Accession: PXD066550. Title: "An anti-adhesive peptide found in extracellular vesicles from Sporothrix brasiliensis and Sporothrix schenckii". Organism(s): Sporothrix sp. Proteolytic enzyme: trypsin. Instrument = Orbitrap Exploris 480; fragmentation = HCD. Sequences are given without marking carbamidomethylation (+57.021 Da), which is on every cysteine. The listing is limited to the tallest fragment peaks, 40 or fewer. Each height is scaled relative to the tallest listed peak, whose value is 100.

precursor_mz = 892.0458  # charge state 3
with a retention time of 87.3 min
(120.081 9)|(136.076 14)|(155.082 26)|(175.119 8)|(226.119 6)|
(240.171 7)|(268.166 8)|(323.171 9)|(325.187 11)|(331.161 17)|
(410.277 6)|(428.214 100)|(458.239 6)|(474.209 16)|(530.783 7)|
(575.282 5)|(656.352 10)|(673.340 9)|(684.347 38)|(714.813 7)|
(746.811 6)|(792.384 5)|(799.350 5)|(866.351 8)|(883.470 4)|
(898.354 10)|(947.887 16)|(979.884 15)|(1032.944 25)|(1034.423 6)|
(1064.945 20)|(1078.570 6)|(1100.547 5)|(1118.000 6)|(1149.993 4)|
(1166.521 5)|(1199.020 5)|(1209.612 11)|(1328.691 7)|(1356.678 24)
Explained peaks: 175.119 y1, 458.239 y4, 746.811 y11^2+, 898.354 y14^2+, 979.884 y15^2+, 1064.945 y17^2+, 1149.993 y19^2+, 799.350 y20^3+, 714.813 y11-CH4SO^2+, 866.351 y14-CH4SO^2+, 947.887 y15-CH4SO^2+, 1032.944 y17-CH4SO^2+, 1118.000 y19-CH4SO^2+, 120.081 immonium F, 136.076 immonium Y
Best hit: YDPGIGIYGMDFYCCM[+15.9949]TRPGER (0.85) or something else (0.15)
Chemical formula: C115H168N30O36S4; Calculated monoisotopic mass: 2673.1120 Da; Precursor mass error: +1.3 ppm; Explained intensity: 31%; Cleavages seen: 8 of 21; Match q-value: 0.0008; Observed mass: 2673.116 Da